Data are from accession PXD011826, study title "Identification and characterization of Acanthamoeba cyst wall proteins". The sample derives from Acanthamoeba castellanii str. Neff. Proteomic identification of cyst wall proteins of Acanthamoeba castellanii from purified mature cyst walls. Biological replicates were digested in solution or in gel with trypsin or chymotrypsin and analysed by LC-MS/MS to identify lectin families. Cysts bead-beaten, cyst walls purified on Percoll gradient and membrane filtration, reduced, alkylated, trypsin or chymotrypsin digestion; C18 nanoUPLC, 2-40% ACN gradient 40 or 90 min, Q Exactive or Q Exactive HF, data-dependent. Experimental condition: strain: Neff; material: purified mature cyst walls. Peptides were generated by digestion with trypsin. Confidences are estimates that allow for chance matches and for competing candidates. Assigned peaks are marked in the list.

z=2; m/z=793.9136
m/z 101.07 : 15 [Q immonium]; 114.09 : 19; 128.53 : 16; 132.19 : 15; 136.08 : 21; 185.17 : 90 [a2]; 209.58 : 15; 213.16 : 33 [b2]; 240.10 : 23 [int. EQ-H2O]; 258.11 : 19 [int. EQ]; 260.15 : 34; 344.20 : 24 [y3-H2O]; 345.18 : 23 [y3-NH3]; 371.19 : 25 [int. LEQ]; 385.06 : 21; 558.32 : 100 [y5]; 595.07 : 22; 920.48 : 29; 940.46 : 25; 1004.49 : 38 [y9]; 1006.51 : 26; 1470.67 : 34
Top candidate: VLEQLC[Carbamidomethyl]GQTPVQSK - 60%
Measured neutral mass: 1585.813 Da